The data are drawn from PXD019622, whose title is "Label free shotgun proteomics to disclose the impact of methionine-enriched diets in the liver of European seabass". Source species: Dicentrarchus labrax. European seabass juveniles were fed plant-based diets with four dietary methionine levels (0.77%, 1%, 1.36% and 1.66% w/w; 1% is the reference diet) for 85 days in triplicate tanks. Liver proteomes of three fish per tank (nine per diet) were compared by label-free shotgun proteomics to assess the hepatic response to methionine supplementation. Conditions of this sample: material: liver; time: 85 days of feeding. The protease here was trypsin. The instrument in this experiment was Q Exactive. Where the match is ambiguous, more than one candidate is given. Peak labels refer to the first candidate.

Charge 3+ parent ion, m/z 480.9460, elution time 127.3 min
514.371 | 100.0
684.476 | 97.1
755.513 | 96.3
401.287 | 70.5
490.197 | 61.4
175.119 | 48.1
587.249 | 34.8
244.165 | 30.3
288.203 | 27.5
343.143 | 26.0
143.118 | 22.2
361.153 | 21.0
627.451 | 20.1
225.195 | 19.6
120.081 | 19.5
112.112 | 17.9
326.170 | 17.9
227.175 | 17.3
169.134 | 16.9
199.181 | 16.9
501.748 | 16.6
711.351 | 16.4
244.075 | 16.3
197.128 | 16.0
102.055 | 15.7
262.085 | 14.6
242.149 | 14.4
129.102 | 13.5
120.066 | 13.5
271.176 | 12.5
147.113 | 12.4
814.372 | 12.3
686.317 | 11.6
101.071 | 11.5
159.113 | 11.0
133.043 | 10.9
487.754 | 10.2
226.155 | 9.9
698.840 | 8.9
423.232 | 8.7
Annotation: 175.119 -> y_1 +R, 288.203 -> y_2 +L, 401.287 -> y_3 +L, 514.371 -> y_4 +L, 627.451 -> y_5 +L, 684.476 -> y_6 +G, 755.513 -> y_7 +A, 262.085 -> b_2 +C[+57.0215]T, 361.153 -> b_3 +V, 490.197 -> b_4 +E, 587.249 -> b_5 +P, 686.317 -> b_6 +V, 814.372 -> b_8 +AG, 271.176 -> y_2-NH3, 244.075 -> b_2-H2O, 343.143 -> b_3-H2O, 133.043 -> a_1, 169.134 -> internal-PV-CO, 197.128 -> internal-PV, 199.181 -> internal-LL-CO, 227.175 -> internal-LL, 242.149 -> internal-AGL, 326.170 -> internal-VEP, 102.055 -> immonium E
Sequence: C[+57.0215]TVEPVAGLLLLR
Certainty: very strong
Modifications: carbamidomethylation on C1
Elemental formula: C64H113N17O18S
Theoretical neutral mass: 1439.8170 Da
Share of listed intensity explained: 77%
Backbone bonds with an ion: 11 of 12
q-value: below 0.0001
Protein's organism: Dicentrarchus labrax